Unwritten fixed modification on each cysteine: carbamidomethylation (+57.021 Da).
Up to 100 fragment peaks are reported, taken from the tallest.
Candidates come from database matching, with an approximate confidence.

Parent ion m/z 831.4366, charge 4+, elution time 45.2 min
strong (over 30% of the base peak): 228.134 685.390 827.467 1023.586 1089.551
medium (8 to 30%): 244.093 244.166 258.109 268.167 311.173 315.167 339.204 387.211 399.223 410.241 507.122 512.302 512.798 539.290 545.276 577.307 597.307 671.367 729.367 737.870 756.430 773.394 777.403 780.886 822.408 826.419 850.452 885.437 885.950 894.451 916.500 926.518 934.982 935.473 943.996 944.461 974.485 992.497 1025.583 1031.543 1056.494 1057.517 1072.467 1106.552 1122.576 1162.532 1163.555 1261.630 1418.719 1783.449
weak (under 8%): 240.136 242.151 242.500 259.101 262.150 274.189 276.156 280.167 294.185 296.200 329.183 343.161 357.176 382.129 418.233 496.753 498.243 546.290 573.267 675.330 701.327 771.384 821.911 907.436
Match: VQSPITPVNEHSIQEAGVVGGEAPVAAPAVAAEK - 90%
Calculated mass: 3321.7205 Da; Matched intensity: 51%; Backbone bonds with an ion: 11 of 33; Order not shown by the fragments: V1-Q2, P4-G17, V19-A23, P28-V30, E33-K34
Annotated peaks:
1023.586  y11
685.390  y7
827.467  y9
228.134  b2
512.302  y11++
756.430  y8
926.518  y10
894.451  b17++
339.204  APVA internal
315.167  b3
885.950  b17-NH3++
268.167  APV internal
258.109  QE internal
935.473  b18-NH3++
943.996  b18++
244.093  NE internal
822.408  b15-NH3++ isotope
885.437  b17-H2O++
399.223  SPIT internal
1106.552  b22-NH3++
934.982  b18-H2O++
311.173  PVN internal
410.241  PAVAA internal
418.233  y4
343.161  VNE internal
821.911  b15-NH3++
276.156  y2
357.176  EAGV internal
329.183  y3-H2O
240.136  AAP internal
242.151  IQ internal

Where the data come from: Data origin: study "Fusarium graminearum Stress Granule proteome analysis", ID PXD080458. The biological material was derived from Fusarium graminearum. Stress granule-enriched fraction separated by SDS-PAGE; bands excised and trypsin digested; EASY-nLC-1000 with PepMap C18, 90 min gradient; Q Exactive, positive mode, data-dependent top-10 HCD. Recorded for this sample: extract: stress granule-enriched fraction. Proteins were subjected to digestion with trypsin. For these measurements the instrument was Q Exactive.